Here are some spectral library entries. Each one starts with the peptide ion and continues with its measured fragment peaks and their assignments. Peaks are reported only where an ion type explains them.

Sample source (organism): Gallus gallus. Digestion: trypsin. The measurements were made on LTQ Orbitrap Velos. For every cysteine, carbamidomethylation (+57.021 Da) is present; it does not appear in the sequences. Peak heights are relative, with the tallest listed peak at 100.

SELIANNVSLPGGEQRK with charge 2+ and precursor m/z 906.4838
101.071(2%) [immonium Q]; 129.102(9%) [y1-H2O]; 189.087(2%) [a2]; 217.082(7%) [b2]; 330.167(13%) [b3];
443.254(3%) [b4]; 741.911(2%) [y14 2+]; 771.413(23%) [y7]; 798.446(3%) [y15 2+]; 841.444(3%) [b8];
884.490(2%) [y8]; 885.492(2%) [y8 isotope]; 971.530(14%) [y9]; 1070.586(5%) [y10]; 1184.636(3%) [y11];
1280.654(3%) [y12-H2O]; 1298.688(8%) [y12]; 1369.723(12%) [y13]; 1811.957(100%) [precursor]
Estimated probability: 99%

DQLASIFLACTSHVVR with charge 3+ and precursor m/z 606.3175
110.072(19%) [immonium H]; 120.081(96%) [immonium F]; 173.129(21%) [int SI-CO]; 175.119(20%) [y1]; 185.128(26%) [int LA];
201.124(21%) [int SI]; 227.066(22%) [b2-NH3]; 233.165(15%) [int IF-CO]; 244.093(98%) [b2]; 254.150(17%) [int LAS-H2O];
261.160(16%) [int IF]; 272.160(19%) [int LAS]; 357.177(21%) [b3]; 698.395(17%) [y6]; 787.431(16%) [y14 2+];
858.424(46%) [y7]; 929.461(100%) [y8]; 1042.543(54%) [y9]; 1189.615(68%) [y10]; 1389.728(27%) [y12];
1460.766(28%) [y13]
Estimated probability: 99%